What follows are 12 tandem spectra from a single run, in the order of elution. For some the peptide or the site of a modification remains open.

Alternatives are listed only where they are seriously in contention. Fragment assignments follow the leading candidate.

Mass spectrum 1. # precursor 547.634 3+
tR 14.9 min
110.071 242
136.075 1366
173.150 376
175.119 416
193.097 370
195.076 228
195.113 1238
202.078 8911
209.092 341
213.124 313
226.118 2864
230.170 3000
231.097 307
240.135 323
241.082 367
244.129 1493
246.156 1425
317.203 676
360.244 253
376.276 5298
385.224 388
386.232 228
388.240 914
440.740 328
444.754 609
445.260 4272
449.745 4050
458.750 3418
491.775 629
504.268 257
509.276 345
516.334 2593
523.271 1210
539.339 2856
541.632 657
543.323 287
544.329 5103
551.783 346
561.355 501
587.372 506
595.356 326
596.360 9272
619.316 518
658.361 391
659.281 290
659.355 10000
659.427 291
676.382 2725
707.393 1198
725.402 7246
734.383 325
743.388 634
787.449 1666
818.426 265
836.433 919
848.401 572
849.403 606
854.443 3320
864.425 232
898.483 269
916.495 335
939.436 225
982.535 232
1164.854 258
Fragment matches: 376.276 y1+ +K[TMT6plex], 539.339 y2+ +Y, 596.360 y3+ +G, 725.402 y4+ +E, 854.443 y5+ +E, 787.449 b6+, 916.495 b7+ +E, 458.750 b7++, 523.271 b8++ +E, 551.783 b9++ +G, 707.393 y4-H2O+, 836.433 y5-H2O+, 385.224 b6-H2O++, 898.483 b7-H2O+, 449.745 b7-H2O++, 541.632 prec-H2O+++, 136.075 imm. Y, 230.170 tag ion
Match: SAGVDK[TMT6plex]EEGYK[TMT6plex]
Est. probability: 99%
Elemental formula: C66[13C]8H119N15[15N]2O24; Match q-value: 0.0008

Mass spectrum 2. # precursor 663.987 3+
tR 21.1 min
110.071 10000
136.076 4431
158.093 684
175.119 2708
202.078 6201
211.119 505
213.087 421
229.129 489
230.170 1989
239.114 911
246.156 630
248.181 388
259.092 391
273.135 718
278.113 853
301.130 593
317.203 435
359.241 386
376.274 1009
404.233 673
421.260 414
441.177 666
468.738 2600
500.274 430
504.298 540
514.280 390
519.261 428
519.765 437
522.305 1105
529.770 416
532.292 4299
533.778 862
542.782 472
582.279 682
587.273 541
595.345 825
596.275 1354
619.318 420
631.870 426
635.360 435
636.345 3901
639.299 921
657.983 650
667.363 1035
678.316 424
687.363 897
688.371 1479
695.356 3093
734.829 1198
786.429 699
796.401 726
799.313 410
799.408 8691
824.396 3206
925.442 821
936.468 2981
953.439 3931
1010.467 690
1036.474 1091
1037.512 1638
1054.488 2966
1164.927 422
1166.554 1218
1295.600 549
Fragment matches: 175.119 y1+ +R, 246.156 y2+ +A, 359.241 y3+ +L, 522.305 y4+ +Y, 636.345 y5+ +N, 799.408 y6+ +Y, 936.468 y7+ +H, 468.738 y7++, 1037.512 y8+ +T, 519.261 y8++, 1166.554 y9+ +E, 1295.600 y10+ +E, 317.203 b1+ +[TMT6plex]-S, 404.233 b2+ +S, 532.292 b3+ +Q, 695.356 b4+ +Y, 824.396 b5+ +E, 953.439 b6+ +E, 1054.488 b7+ +T, 596.275 b8++ +H, 734.829 b10++ +YN, 158.093 y1-NH3+, 229.129 y2-NH3+, 619.318 y5-NH3+, 639.299 y10-H2O++, 514.280 b3-H2O+, 1036.474 b7-H2O+, 587.273 b8-H2O++, 504.298 a3+, 667.363 a4+, 796.401 a5+, 925.442 a6+, 657.983 prec-H2O+++, 211.119 int(TH-CO), 239.114 int(TH), 259.092 int(EE), 273.135 int(HY-CO), 278.113 int(YN), 301.130 int(HY), 441.177 int(YNY), 110.071 imm. H, 136.076 imm. Y, 230.170 tag ion, 519.765 y8++ isotope
Match: [TMT6plex]-SSQYEETHYNYLAR
Est. probability: 99%
Elemental formula: C85[13C]4H129N22[15N]O29; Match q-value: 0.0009

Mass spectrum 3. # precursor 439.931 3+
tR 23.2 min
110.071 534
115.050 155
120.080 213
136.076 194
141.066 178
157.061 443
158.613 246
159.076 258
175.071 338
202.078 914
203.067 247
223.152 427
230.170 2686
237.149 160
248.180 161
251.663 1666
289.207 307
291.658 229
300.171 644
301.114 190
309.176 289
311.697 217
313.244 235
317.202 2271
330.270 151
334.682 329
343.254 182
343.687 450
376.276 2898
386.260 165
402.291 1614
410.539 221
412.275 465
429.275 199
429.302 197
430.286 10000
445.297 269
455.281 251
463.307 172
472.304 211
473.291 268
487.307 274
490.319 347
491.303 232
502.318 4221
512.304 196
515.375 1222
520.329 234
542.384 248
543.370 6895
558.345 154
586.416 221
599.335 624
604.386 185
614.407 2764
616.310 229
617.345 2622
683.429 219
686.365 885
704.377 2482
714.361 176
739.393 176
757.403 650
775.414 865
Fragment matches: no ion series assigned
Match: no peptide assigned

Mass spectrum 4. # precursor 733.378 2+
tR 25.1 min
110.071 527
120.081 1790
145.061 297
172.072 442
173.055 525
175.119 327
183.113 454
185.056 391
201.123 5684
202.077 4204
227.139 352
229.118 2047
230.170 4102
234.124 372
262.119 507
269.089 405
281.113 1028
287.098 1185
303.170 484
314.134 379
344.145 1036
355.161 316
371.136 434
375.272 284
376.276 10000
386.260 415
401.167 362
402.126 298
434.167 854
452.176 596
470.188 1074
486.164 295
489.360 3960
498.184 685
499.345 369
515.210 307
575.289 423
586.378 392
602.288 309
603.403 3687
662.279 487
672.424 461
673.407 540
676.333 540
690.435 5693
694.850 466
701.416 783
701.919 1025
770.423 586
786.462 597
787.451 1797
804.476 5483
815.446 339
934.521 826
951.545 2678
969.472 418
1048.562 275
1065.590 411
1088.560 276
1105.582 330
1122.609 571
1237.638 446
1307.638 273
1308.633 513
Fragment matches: 376.276 y1+ +K[TMT6plex], 489.360 y2+ +I, 603.403 y3+ +N, 690.435 y4+ +S, 804.476 y5+ +N, 951.545 y6+ +F, 1065.590 y7+ +N, 1122.609 y8+ +G, 1237.638 y9+ +D, 229.118 b2+ +DL, 344.145 b3+ +D, 401.167 b4+ +G, 515.210 b5+ +N, 662.279 b6+ +F, 586.378 y3-NH3+, 672.424 y4-H2O+, 673.407 y4-NH3+, 786.462 y5-H2O+, 787.451 y5-NH3+, 934.521 y6-NH3+, 1048.562 y7-NH3+, 1105.582 y8-NH3+, 498.184 b5-NH3+, 201.123 a2+, 145.061 int(DG-CO), 172.072 int(GN), 173.055 int(DG), 234.124 int(NF-CO), 262.119 int(NF), 287.098 int(DGN), 434.167 int(DGNF), 120.081 imm. F, 230.170 tag ion
Match: DLDGNFNSNIK[TMT6plex]
Est. probability: 99%
Elemental formula: C60[13C]4H101N16[15N]O22; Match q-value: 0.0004

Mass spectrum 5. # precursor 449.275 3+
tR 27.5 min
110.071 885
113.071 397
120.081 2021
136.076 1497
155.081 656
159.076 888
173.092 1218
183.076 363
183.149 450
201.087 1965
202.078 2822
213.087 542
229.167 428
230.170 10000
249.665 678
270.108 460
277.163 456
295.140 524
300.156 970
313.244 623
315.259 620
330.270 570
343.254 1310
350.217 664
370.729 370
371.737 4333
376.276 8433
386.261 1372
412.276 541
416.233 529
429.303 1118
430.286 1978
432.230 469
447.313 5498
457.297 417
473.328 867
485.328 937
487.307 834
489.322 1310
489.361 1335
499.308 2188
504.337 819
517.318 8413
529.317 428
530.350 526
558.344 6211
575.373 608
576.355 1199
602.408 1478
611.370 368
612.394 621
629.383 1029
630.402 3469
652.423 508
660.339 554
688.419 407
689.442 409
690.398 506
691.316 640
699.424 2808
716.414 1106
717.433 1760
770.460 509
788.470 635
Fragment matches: 376.276 y1+ +K[TMT6plex], 447.313 y2+ +A, 558.344 y3+ +E[Dehydrated], 629.383 y4+ +A, 716.414 y5+ +S, 343.254 b1+ +[TMT6plex]-L, 430.286 b2+ +S, 517.318 b3+ +S, 630.402 b4+ +L, 717.433 b5+ +S, 788.470 b6+ +A, 429.303 y2-H2O+, 611.370 y4-H2O+, 412.276 b2-H2O+, 499.308 b3-H2O+, 612.394 b4-H2O+, 699.424 b5-H2O+, 770.460 b6-H2O+, 315.259 a1+, 489.322 a3+, 602.408 a4+, 689.442 a5+, 155.081 int(AE[Dehydrated]-CO), 159.076 int(SA), 183.076 int(AE[Dehydrated]), 270.108 int(SAE[Dehydrated]), 230.170 tag ion
Match: [TMT6plex]-LSSLSAE[Dehydrated]AK[TMT6plex]
Est. probability: 45%
Lower-ranked matches: [TMT6plex]-ISSLSAE[Dehydrated]AK[TMT6plex] (prob. 45%)
I/L variants: identical fragment masses.

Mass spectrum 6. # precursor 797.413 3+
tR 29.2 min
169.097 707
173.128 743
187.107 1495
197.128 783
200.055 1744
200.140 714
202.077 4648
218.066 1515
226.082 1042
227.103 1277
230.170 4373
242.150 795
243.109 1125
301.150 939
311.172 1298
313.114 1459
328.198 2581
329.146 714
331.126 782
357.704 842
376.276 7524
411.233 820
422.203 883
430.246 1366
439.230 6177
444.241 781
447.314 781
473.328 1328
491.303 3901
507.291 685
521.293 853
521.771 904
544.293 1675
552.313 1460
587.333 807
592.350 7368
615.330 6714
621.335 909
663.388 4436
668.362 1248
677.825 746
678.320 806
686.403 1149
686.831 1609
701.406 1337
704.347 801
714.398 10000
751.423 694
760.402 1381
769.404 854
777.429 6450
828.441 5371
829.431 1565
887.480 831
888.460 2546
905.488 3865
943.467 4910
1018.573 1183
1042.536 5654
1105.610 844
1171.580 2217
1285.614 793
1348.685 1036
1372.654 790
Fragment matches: 376.276 y1+ +K[TMT6plex], 491.303 y2+ +D, 592.350 y3+ +T, 663.388 y4+ +A, 777.429 y5+ +N, 905.488 y6+ +Q, 1018.573 y7+ +L, 1105.610 y8+ +S, 1348.685 y10+ +EN, 888.460 y14++, 430.246 b2+ +[TMT6plex]-AE, 544.293 b3+ +N, 615.330 b4+ +A, 714.398 b5+ +V, 828.441 b6+ +N, 943.467 b7+ +N[Deamidated], 1042.536 b8+ +V, 1171.580 b9+ +E, 1285.614 b10+ +N, 1372.654 b11+ +S, 760.402 y5-NH3+, 887.480 y6-H2O+, 444.241 y6-H2O++, 587.333 a4+, 686.403 a5+, 242.150 int(LQ), 243.109 int(QN), 313.114 int(ENS-H2O), 329.146 int(VNN[Deamidated]), 331.126 int(ENS), 230.170 tag ion
Match: [TMT6plex]-AENAVNN[Deamidated]VENSLQNATDK[TMT6plex]
Est. probability: 70%
Lower-ranked matches: [TMT6plex]-AENAVN[Deamidated]NVENSLQNATDK[TMT6plex] (prob. 25%)
These differ only in where the modification sits.
From protein: YtxH domain-containing protein (EU348_21415, A0A411DTF5)

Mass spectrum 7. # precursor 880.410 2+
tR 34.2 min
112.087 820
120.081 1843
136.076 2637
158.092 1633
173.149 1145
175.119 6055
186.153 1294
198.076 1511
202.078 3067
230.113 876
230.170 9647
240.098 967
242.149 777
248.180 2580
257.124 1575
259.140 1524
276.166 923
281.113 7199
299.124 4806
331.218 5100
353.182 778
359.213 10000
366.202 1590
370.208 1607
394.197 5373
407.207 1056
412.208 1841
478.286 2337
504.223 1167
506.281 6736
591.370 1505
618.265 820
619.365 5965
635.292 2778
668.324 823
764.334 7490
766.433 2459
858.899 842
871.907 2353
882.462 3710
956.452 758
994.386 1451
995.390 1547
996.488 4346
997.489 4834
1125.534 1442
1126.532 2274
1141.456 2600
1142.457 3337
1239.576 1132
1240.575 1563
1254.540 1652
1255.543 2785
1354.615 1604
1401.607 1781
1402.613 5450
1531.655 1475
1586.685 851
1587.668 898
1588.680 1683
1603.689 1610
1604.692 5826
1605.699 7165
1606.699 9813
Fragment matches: 175.119 y1+ +R, 276.166 y2+ +T, 407.207 y3+ +M, 635.292 y5+ +NN, 764.334 y6+ +E, 994.386 y8+ +DD, 1141.456 y9+ +F, 1254.540 y10+ +L, 1401.607 y11+ +F, 359.213 b1+ +[TMT6plex]-E, 506.281 b2+ +F, 619.365 b3+ +L, 766.433 b4+ +F, 996.488 b6+ +DD, 1125.534 b7+ +E, 1239.576 b8+ +N, 158.092 y1-NH3+, 259.140 y2-NH3+, 504.223 y4-NH3+, 618.265 y5-NH3+, 331.218 a1+, 478.286 a2+, 591.370 a3+, 112.087 imm. R-NH3, 120.081 imm. F, 230.170 tag ion, 995.390 y8+ isotope, 997.489 b6+ isotope, 1142.457 y9+ isotope, 1240.575 b8+ isotope
Match: [TMT6plex]-EFLFDDENNMTR
Est. probability: 99%
Elemental formula: C73[13C]4H115N18[15N]O26S; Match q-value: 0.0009

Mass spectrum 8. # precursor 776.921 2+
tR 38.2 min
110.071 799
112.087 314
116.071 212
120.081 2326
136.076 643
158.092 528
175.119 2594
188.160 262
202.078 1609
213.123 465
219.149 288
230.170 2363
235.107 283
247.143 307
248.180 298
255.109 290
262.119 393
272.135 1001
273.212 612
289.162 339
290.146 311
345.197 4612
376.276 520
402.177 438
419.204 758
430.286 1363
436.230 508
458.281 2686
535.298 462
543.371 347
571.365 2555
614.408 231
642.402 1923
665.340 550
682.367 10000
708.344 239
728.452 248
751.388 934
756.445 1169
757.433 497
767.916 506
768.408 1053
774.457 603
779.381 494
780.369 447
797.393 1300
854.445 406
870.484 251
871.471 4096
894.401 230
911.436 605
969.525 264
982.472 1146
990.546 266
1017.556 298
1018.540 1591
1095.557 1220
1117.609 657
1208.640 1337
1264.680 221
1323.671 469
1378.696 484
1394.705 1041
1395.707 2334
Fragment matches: 175.119 y1+ +R, 289.162 y2+ +N, 436.230 y3+ +F, 535.298 y4+ +V, 682.367 y5+ +F, 797.393 y6+ +N[Deamidated], 911.436 y7+ +N, 982.472 y8+ +A, 1095.557 y9+ +L, 1208.640 y10+ +I, 345.197 b1+ +[TMT6plex]-D, 458.281 b2+ +I, 571.365 b3+ +L, 642.402 b4+ +A, 756.445 b5+ +N, 871.471 b6+ +N[Deamidated], 1018.540 b7+ +F, 1117.609 b8+ +V, 1264.680 b9+ +F, 158.092 y1-NH3+, 272.135 y2-NH3+, 419.204 y3-NH3+, 665.340 y5-NH3+, 780.369 y6-NH3+, 894.401 y7-NH3+, 854.445 b6-NH3+, 430.286 a2+, 543.371 a3+, 614.408 a4+, 728.452 a5+, 990.546 a7+, 767.916 prec-H2O++, 768.408 prec-NH3++, 219.149 int(FV-CO), 247.143 int(FV), 262.119 int(FN), 112.087 imm. R-NH3, 120.081 imm. F, 230.170 tag ion
Match: [TMT6plex]-DILANN[Deamidated]FVFNR
Est. probability: 99%
Elemental formula: C68[13C]4H110N17[15N]O20; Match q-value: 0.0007; From protein: Gliding motility protein GldN (gldN, A0ABM8KCQ4)

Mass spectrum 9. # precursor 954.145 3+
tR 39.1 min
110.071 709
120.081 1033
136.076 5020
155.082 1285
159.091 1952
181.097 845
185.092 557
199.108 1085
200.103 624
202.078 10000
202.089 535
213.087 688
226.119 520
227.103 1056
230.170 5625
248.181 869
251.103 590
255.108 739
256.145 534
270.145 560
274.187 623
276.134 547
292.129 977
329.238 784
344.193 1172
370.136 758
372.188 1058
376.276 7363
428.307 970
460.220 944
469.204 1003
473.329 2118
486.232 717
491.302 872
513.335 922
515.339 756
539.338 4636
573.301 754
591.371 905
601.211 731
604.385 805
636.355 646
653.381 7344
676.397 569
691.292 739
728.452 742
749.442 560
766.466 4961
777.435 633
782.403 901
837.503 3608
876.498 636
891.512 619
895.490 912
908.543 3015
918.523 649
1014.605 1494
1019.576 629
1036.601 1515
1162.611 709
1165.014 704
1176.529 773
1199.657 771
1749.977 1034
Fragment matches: 376.276 y1+ +K[TMT6plex], 539.338 y2+ +Y, 653.381 y3+ +N, 766.466 y4+ +L, 837.503 y5+ +A, 908.543 y6+ +A, 1036.601 y7+ +Q, 1199.657 y8+ +Y, 372.188 b5+, 486.232 b6+ +N, 636.355 y3-NH3+, 749.442 y4-NH3+, 891.512 y6-NH3+, 1019.576 y7-NH3+, 255.108 b4-H2O+, 469.204 b6-NH3+, 344.193 a5+, 185.092 int(PS), 200.103 int(QA), 276.134 int(FQ), 292.129 int(YQ), 460.220 int(PSFQ), 573.301 int(PSFQL), 120.081 imm. F, 136.076 imm. Y, 159.091 imm. W, 230.170 tag ion
Match: GASGVNPSFQLGTGSWDYQAALNYK[TMT6plex]
Est. probability: 90%
Elemental formula: C126[13C]4H191N32[15N]O40; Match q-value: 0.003; From protein: Transporter (EU348_12580, A0A411DNV3)

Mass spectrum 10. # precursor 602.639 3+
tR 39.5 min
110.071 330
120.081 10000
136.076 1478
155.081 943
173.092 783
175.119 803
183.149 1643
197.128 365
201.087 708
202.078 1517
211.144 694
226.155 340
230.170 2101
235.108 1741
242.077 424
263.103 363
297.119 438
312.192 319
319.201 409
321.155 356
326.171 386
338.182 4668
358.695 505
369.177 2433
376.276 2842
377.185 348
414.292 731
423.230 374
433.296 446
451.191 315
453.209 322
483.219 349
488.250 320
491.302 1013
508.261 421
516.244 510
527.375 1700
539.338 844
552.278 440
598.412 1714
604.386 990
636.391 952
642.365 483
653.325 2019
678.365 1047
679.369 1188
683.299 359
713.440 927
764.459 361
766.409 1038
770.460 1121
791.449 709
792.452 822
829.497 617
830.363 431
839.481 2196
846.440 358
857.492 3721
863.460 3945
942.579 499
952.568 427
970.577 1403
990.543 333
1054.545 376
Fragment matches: 175.119 y1+ +R, 338.182 y2+ +Y, 453.209 y3+ +D, 552.278 y4+ +V, 653.325 y5+ +T, 766.409 y6+ +L, 863.460 y7+ +P, 201.087 b2+ +EA, 683.299 b7+, 830.363 b8+ +F, 321.155 y2-NH3+, 846.440 y7-NH3+, 423.230 y7-H2O++, 297.119 b3-H2O+, 451.191 b5-H2O+, 173.092 a2+, 312.192 int(PLT), 369.177 int(PGVD), 516.244 int(PGVDF), 120.081 imm. F, 136.076 imm. Y
Match: EANPGVDFLPLTVDYR
Est. probability: 99%
Elemental formula: C82H124N20O26; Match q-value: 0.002

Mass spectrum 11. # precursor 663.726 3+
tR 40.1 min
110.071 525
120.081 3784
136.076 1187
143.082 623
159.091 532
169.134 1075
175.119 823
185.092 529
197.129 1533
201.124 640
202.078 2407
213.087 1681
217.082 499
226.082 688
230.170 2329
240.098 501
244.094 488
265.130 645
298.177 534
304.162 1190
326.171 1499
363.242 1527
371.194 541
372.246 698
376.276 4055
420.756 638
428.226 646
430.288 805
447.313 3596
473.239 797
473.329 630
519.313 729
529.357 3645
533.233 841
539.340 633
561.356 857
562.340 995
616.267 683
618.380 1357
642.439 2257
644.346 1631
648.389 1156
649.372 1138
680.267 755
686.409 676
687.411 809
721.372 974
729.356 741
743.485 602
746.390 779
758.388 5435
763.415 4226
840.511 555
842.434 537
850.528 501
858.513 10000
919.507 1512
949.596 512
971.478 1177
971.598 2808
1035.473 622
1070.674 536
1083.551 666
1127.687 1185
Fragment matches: 376.276 y1+ +K[TMT6plex], 447.313 y2+ +A, 562.340 y3+ +N[Deamidated], 649.372 y4+ +S, 763.415 y5+ +N, 919.507 y7+ +GV, 430.288 b2+ +[TMT6plex]-SL, 529.357 b3+ +V, 642.439 b4+ +L, 743.485 b5+ +T, 858.513 b6+ +D, 971.598 b7+ +I, 1070.674 b8+ +V, 1127.687 b9+ +G, 746.390 y5-NH3+, 840.511 b6-H2O+, 217.082 int(TD), 230.170 tag ion
Match: [TMT6plex]-SLVLTDIVGVNSN[Deamidated]AK[TMT6plex]
Est. probability: 90%
Lower-ranked matches: [TMT6plex]-SLVLTDIVGVN[Deamidated]SNAK[TMT6plex] (prob. 5%)
These differ only in where the modification sits.
Elemental formula: C82[13C]8H155N19[15N]2O28; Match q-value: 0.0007; From protein: Alanine racemase (EU348_19135, A0A411DS48)

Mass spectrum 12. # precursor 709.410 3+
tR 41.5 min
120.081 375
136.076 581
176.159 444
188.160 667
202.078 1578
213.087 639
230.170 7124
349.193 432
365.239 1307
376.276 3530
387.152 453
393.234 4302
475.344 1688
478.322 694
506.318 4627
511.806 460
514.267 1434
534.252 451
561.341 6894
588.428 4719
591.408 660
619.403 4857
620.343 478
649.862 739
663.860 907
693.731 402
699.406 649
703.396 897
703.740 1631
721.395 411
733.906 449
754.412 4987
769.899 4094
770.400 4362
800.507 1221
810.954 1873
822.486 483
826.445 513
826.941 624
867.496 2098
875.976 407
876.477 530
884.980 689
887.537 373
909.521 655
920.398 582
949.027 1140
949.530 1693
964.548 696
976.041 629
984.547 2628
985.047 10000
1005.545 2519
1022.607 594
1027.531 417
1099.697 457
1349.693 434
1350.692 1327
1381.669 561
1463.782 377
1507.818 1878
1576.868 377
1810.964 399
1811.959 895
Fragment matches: no ion series assigned
Match: unassigned

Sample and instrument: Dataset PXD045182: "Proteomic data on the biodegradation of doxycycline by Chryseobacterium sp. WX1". organism=Chryseobacterium sp. P567. The proteins underwent trypsin digestion. Acquired on Orbitrap Exploris 480 with HCD.